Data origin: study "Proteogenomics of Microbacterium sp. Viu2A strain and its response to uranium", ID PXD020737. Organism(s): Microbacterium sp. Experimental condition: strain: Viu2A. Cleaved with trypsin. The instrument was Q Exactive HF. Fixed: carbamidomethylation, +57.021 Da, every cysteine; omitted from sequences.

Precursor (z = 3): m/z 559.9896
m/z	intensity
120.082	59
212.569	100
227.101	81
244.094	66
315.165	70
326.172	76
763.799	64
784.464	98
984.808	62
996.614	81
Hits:
1) AGDVIPEVLGPVVEKR | 60%
Measured neutral mass: 1676.947 Da
Explained peaks:
244.09 → b(3)+
326.17 → internal PEV
784.46 → y(7)+
996.61 → y(9)+